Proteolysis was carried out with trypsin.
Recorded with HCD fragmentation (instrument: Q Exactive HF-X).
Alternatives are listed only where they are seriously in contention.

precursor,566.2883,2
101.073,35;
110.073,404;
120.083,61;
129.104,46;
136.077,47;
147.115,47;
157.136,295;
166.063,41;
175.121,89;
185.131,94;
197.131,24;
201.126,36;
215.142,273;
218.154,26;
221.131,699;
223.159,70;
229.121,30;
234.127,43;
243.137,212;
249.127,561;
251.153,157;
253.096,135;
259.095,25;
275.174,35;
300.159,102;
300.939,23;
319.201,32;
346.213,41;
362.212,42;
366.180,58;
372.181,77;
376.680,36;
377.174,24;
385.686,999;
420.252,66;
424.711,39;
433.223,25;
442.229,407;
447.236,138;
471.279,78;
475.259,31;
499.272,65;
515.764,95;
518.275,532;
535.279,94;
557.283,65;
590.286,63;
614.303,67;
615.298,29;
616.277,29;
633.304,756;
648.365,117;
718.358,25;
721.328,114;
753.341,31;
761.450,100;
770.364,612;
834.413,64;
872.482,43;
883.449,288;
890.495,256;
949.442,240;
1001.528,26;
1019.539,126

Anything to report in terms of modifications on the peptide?
Modifications to report: none.

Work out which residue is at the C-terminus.
R (arginine).

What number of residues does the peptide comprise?
Residue count: 10.

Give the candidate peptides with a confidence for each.
TFLHDAGTNR
Probability: 0.99
Other possibilities: none found

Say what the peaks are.
110.07 [immonium H], 120.08 [immonium F], 175.12 [y1], 221.13 [a2], 223.16 [int LH-CO], 249.13 [b2], 251.15 [int LH], 253.10 [int HD], 362.21 [b3], 366.18 [int LHD], 376.68 [y7-H2O++], 377.17 [y7-NH3++], 385.69 [y7++], 433.22 [y8-H2O++], 442.23 [y8++], 447.24 [y4], 471.28 [a4], 499.27 [b4], 515.76 [y9++], 518.28 [y5], 557.28 [p-H2O++], 614.30 [b5], 615.30 [y6-H2O], 616.28 [y6-NH3], 633.30 [y6], 753.34 [y7-NH3], 770.36 [y7], 883.45 [y8]

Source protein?
Redox-sensing transcriptional repressor Rex (rex, A0AB35G1J7, Leuconostoc gelidum), residues 23 to 32 (other genes whose proteins hold it: 1).